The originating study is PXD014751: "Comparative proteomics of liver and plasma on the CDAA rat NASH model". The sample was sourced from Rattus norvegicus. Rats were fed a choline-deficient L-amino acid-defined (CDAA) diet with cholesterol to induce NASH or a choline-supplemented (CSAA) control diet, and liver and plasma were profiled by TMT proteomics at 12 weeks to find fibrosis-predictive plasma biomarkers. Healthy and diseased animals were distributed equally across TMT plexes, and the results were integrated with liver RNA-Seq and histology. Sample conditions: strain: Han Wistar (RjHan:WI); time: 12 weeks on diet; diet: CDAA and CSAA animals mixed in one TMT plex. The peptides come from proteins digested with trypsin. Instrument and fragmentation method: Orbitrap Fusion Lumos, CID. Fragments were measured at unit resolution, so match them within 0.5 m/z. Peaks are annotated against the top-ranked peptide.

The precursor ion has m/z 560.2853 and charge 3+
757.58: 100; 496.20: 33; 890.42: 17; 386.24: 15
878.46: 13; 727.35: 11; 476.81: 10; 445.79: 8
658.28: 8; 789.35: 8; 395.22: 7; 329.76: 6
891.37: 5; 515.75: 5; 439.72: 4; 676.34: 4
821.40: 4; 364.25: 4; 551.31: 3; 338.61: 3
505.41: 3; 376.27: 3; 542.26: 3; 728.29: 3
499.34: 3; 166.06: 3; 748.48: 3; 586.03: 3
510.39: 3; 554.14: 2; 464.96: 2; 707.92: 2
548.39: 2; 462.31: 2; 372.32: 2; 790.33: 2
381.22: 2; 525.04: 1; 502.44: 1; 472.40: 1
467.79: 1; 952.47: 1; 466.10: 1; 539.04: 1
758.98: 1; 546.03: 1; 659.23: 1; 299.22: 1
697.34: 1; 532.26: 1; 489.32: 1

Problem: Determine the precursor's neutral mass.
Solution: The m/z less the proton mass (1.00728), all multiplied by 3, is 1677.834 Da.

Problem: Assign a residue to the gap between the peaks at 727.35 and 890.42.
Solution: The spacing comes out at 163.07. That corresponds to tyrosine (Y), residue mass 163.06.

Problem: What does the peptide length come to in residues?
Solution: Length: 12 residues.

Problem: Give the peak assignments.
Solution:
166.06 y1
727.35 y6
364.25 y6^2
890.42 y7
445.79 y7^2
676.34 b4
789.35 b5
952.47 b6
476.81 b6^2
707.92 b10^2
757.58 b11^2
658.28 b4-H2O
386.24 b5-H2O^2
659.23 b4-H2O 13C
728.29 y6 13C
790.33 b5 13C
891.37 y7 13C

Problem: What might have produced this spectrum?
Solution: {"[+229.1629]-AC[+57.0215]QSIYPLHDVF": "almost certain, 99%"}

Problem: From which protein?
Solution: Small ribosomal subunit protein eS1 (Rps3a, P49242), residues 200 to 211 (not unique: other genes encoding it, 2).

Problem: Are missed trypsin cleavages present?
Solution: Count: 0.

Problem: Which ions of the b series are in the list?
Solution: b4, b5, b6, b10 and b11.